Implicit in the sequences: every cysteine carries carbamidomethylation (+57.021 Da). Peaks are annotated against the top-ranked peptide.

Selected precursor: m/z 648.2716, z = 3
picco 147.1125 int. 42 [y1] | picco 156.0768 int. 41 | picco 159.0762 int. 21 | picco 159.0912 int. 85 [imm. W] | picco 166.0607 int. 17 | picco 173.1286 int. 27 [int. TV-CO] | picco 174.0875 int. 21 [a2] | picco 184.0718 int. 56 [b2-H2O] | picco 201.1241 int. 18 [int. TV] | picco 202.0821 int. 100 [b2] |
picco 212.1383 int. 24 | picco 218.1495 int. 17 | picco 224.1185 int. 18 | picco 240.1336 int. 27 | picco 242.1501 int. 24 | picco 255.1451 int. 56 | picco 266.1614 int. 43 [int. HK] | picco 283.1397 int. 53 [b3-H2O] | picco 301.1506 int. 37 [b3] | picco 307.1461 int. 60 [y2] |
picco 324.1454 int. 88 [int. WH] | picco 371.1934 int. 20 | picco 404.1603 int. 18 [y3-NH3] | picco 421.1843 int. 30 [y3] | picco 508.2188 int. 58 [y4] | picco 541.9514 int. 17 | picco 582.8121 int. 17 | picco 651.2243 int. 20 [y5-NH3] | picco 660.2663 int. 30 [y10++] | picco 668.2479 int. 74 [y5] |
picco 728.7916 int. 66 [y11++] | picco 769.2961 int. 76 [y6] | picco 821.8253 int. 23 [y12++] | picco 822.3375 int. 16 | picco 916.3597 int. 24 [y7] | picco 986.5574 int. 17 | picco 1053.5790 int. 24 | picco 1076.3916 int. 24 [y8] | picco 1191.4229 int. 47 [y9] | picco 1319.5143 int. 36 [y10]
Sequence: [Carbamyl]-GTVWHKDCFTCSNCK (0.99)
Mods: carbamylation on the N-terminus; From protein: Four and a half LIM domains protein 1 (FHL1, Q13642); Residues the ladder does not order: G1-T2

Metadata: Sample organism: Homo sapiens. The sample: material: lung tissue; clinical group: adjacent non-tumor lung; method: label-free LC-MS/MS, Q Exactive, basic reversed-phase fractionation; fraction: bRPLC fraction 04. The peptides result from digestion with trypsin. Ions fragmented via HCD.